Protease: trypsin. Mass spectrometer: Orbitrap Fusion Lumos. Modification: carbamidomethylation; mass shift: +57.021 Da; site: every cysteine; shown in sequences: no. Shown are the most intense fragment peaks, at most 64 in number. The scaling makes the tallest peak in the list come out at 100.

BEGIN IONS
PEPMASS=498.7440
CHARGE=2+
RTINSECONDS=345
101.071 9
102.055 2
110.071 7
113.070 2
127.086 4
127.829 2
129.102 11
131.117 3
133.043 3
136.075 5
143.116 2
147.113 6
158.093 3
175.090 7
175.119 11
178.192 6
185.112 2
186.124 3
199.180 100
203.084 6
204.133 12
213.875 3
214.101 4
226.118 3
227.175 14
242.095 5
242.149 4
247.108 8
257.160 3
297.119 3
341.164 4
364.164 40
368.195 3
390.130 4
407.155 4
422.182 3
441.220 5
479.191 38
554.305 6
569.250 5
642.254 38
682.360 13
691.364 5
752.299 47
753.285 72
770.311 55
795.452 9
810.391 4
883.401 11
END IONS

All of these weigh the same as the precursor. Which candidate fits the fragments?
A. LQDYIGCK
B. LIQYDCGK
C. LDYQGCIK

Answer B: LIQYDCGK.

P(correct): 99%
Fragment ions: {"imm Q": 101.071, "y1-18": 129.102, "imm C(cam)": 133.043, "imm Y": 136.075, "y1": 147.113, "y2-18": 186.124, "a2": 199.180, "y2": 204.133, "b2": 227.175, "internal IQ": 242.149, "y3": 364.164, "internal QYD": 407.155, "y4": 479.191, "y5": 642.254, "y6-18": 752.299, "y6-17": 753.285, "y6": 770.311, "y7": 883.401}